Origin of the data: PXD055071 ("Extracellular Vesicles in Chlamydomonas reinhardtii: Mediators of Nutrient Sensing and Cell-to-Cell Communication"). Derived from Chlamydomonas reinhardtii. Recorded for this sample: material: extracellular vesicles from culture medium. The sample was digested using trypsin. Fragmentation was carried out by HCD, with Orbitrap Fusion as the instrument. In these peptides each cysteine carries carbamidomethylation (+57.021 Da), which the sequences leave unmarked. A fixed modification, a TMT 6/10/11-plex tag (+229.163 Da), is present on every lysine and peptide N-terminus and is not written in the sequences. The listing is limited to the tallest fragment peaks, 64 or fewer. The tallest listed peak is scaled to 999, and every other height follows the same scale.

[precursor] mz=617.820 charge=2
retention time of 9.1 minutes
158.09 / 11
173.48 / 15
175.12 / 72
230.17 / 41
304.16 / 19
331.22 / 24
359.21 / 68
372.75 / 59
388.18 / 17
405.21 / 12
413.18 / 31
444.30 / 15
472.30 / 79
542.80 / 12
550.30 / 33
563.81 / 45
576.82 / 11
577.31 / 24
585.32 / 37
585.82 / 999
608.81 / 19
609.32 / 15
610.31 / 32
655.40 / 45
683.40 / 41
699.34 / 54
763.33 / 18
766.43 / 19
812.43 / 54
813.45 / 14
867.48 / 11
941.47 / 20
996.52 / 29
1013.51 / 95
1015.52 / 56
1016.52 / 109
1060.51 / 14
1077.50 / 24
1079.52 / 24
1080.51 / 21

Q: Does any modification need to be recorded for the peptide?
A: Yep: oxidation on M5.

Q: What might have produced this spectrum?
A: ELPNM(+15.99)TER [confident, 99%]

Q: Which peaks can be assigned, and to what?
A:
  175.12 y1
  304.16 y2
  405.21 y3
  359.21 b1
  472.30 b2
  683.40 b4
  1060.51 b7
  158.09 y1-NH3
  388.18 y3-NH3
  699.34 y6-CH4SO
  812.43 y7-CH4SO
  766.43 b5-CH4SO
  867.48 b6-CH4SO
  996.52 b7-CH4SO
  331.22 a1
  444.30 a2
  655.40 a4
  585.82 p-CH4SO++
  608.81 p-H2O++
  230.17 tag ion

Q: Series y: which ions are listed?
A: y1, y2 and y3.